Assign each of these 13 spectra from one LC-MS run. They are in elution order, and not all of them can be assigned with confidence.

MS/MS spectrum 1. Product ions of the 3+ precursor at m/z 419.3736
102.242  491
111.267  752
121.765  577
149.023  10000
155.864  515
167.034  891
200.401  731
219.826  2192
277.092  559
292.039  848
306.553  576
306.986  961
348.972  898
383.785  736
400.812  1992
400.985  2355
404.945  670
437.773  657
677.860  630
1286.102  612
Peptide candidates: unassigned

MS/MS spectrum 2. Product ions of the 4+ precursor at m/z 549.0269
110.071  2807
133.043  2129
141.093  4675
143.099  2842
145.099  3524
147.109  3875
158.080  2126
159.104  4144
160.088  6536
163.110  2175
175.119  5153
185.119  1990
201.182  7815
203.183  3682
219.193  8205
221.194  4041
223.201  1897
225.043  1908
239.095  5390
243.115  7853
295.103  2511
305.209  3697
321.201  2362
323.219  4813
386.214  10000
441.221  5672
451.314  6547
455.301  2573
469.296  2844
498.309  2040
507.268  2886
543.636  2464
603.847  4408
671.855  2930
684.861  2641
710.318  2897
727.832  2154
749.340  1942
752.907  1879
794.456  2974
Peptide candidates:
  [iTRAQ8plex]-SDC[Carbamidomethyl]SAGTRPTGTSC[Carbamidomethyl]K[iTRAQ8plex], possible, 60%
Interpreted peaks: y1+ = 451.314; b2+ = 507.268; y10++ = 684.861; imm C(cam) = 133.043

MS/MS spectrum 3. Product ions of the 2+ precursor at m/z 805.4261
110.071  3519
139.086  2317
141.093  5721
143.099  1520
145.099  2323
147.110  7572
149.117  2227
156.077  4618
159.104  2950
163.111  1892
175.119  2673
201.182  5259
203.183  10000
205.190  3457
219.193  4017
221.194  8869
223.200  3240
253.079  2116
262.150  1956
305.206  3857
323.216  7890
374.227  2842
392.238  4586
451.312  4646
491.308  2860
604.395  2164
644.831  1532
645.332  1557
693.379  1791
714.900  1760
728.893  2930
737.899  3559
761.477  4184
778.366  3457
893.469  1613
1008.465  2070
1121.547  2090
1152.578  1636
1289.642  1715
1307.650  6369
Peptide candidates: none found

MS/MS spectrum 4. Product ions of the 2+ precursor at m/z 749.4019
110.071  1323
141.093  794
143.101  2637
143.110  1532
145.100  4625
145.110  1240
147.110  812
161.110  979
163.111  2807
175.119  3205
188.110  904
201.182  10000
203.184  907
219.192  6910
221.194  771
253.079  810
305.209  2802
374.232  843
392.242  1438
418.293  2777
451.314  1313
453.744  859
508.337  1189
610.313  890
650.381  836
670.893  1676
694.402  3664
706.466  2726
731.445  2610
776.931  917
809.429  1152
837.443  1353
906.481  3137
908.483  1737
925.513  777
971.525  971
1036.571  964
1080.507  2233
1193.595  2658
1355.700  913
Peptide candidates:
  [iTRAQ8plex]-LAQSNNVYER, possible, 45%
Interpreted peaks: y1+ = 175.119; b1+ = 418.293; y9+ = 1080.507

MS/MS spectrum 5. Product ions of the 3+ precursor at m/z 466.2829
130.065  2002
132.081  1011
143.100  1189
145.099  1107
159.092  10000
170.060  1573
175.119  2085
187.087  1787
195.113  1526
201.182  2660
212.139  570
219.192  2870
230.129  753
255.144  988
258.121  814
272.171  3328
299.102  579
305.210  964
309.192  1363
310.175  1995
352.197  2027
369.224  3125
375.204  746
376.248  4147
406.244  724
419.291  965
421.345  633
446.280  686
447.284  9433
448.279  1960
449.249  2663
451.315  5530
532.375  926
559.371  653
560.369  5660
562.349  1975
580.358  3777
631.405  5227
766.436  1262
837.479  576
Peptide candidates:
  [iTRAQ8plex]-AAIAWEK[iTRAQ8plex], probable, 95%
Interpreted peaks: imm W = 159.092; b2+ = 447.284; b3+ = 560.369; y1+ = 451.315; b4+ = 631.405; b1+ = 376.248; y2+ = 580.358; y2-H2O+ = 562.349; y3+ = 766.436; a2+ = 419.291; tag ion = 305.210; a3+ = 532.375; internal AW = 258.121; internal AW-CO = 230.129; y3-NH3++ = 375.204; y4+ = 837.479

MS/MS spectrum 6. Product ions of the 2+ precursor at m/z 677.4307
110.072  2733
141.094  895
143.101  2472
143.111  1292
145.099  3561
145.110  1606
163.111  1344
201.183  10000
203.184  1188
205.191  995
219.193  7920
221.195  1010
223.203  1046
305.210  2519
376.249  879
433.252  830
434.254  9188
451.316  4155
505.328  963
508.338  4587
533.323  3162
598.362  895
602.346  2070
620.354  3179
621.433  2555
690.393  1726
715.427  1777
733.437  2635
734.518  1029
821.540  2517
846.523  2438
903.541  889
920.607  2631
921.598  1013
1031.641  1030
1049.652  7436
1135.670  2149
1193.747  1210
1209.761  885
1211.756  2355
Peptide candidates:
  [iTRAQ8plex]-EVSILGK[iTRAQ8plex], probable, 90%
Interpreted peaks: b1+ = 434.254; y2+ = 508.338; y1+ = 451.316; b3+ = 620.354; b2+ = 533.323; b4+ = 733.437; y6+ = 920.607; tag ion = 305.210; y5+ = 821.540; b5+ = 846.523; b3-H2O+ = 602.346; b4-H2O+ = 715.427; a2+ = 505.328; b6+ = 903.541

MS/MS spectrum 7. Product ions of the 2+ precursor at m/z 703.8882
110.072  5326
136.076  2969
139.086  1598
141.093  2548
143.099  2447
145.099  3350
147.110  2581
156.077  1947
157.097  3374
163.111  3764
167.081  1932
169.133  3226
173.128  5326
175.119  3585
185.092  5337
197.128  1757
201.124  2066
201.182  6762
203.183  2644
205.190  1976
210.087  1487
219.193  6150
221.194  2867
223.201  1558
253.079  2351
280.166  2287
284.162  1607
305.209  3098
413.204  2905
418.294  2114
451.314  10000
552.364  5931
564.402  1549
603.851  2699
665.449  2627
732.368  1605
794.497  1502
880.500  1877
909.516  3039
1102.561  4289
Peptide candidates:
  [iTRAQ8plex]-LEQPMESLR, unlikely, 35%
Interpreted peaks: b7-NH3+ = 1102.561; y1+ = 175.119; b1+ = 418.294; y6+ = 732.368

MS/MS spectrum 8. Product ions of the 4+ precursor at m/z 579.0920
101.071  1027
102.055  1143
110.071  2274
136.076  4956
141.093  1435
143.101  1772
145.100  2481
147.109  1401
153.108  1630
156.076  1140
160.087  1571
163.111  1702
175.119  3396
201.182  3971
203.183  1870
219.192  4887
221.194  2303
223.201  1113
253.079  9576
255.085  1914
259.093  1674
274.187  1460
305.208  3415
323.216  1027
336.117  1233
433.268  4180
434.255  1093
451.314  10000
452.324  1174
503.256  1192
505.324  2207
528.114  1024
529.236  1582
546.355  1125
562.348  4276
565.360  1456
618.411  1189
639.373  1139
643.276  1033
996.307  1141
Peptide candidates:
  [iTRAQ8plex]-QLQAAK[iTRAQ8plex]EELENK[iTRAQ8plex], probable, 90%
Interpreted peaks: y1+ = 451.314; b1+ = 433.268; y2+ = 565.360; imm E = 102.055; b2+ = 546.355; imm Q = 101.071

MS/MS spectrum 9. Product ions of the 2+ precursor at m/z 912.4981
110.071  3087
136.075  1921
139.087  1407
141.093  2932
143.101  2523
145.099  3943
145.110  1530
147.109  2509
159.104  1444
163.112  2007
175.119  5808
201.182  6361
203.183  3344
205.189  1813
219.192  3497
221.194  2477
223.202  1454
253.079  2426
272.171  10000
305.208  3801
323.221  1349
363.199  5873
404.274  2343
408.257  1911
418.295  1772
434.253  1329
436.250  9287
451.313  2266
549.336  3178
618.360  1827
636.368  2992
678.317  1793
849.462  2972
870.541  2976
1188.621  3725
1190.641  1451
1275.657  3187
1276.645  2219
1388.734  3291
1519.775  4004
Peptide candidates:
  [iTRAQ8plex]-MLSPTQITIGDTSR, probable, 85%
Interpreted peaks: b1+ = 436.250; y3+ = 363.199; y1+ = 175.119; y11+ = 1188.621; y13+ = 1388.734; y12+ = 1275.657; b2+ = 549.336; b3+ = 636.368; a1+ = 408.257; b3-H2O+ = 618.360

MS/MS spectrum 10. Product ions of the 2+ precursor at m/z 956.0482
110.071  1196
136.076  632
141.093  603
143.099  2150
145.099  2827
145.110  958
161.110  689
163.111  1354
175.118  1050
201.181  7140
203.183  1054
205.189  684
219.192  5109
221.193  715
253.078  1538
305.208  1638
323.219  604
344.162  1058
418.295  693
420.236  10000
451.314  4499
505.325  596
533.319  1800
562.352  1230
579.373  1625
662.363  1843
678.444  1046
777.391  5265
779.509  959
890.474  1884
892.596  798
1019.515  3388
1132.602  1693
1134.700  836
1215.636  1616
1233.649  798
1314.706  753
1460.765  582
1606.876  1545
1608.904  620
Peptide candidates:
  [iTRAQ8plex]-LDEDTLQIIDK[iTRAQ8plex], likely, 65%
Interpreted peaks: b4+ = 777.391; y1+ = 451.314; b3+ = 662.363; b2+ = 533.319; b8-NH3+ = 1215.636; y7+ = 1134.700; b1+ = 418.295; a2+ = 505.325; b10+ = 1460.765

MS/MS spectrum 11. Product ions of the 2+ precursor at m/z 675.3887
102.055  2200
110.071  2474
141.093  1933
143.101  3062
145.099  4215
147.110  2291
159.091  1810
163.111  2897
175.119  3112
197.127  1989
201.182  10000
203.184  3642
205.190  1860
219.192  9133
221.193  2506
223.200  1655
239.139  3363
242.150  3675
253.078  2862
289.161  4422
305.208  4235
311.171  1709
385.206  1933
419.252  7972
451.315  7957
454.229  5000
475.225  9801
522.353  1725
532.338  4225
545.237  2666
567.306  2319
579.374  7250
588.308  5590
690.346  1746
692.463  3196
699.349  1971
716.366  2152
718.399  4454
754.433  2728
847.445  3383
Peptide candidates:
  [Acetyl]-TLQC[Carbamidomethyl]LIGAK[iTRAQ8plex], probable, 90%
Interpreted peaks: y1+ = 451.315; y3+ = 579.374; b2-H2O+ = 239.139; y4+ = 692.463; b4+ = 545.237; b3+ = 385.206; y2+ = 522.353

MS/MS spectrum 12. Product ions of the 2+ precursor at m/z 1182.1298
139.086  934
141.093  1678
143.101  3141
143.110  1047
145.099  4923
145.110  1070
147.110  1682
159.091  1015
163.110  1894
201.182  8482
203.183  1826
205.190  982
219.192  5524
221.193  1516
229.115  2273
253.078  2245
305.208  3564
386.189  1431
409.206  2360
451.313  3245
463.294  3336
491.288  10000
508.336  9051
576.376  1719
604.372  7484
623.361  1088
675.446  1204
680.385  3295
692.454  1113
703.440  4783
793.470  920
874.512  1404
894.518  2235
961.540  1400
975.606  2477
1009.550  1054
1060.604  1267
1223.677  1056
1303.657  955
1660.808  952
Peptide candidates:
  [iTRAQ8plex]-WLVGNSVYMDTLGDGK[iTRAQ8plex], confident, 99%
Interpreted peaks: b1+ = 491.288; y2+ = 508.336; b2+ = 604.372; b3+ = 703.440; a1+ = 463.294; y4+ = 680.385; y1+ = 451.313; y6+ = 894.518; a2+ = 576.376; b5+ = 874.512; b6+ = 961.540; b7+ = 1060.604; a3+ = 675.446; y3+ = 623.361; b8+ = 1223.677; y7+ = 1009.550; imm W = 159.091; y9+ = 1303.657; y13+ = 1660.808; y5+ = 793.470

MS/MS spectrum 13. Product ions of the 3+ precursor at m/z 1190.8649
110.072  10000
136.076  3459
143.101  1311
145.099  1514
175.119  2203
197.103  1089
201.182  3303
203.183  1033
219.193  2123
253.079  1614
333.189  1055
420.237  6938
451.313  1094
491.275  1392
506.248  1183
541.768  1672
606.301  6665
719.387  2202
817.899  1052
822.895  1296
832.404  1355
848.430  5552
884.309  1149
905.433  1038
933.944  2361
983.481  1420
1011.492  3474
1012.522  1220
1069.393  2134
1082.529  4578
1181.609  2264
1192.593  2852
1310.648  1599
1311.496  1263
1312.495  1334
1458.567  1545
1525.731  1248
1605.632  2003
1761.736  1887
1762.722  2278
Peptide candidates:
  [iTRAQ8plex]-DADLEYAVEQSHFGVFFNQGQC[Carbamidomethyl]C[Carbamidomethyl]C[Carbamidomethyl]AGTR, confident, 99%
Interpreted peaks: imm H = 110.072; b1+ = 420.237; b3+ = 606.301; b5+ = 848.430; b7+ = 1082.529; b6+ = 1011.492; imm Y = 136.076; b14++ = 933.944; b8+ = 1181.609; y1+ = 175.119; b4+ = 719.387; y9+ = 1069.393; y13+ = 1605.632; y15+ = 1761.736; b9+ = 1310.648; y12+ = 1458.567; b15++ = 983.481; b2+ = 491.275; y11+ isotope = 1312.495; b12-H2O++ = 822.895; y11+ = 1311.496; b11+ = 1525.731; y7+ = 884.309; y3+ = 333.189; b13++ = 905.433

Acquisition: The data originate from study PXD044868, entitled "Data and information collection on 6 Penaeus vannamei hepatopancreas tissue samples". The sample was prepared from Penaeus vannamei. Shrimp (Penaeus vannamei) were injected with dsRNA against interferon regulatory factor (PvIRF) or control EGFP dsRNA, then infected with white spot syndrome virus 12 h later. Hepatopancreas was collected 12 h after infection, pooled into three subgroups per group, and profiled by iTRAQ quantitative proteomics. The sample: material: hepatopancreas; treatment: white spot syndrome virus infection; time: 12 h post infection. Proteolysis: trypsin. Acquisition instrument: Q Exactive HF.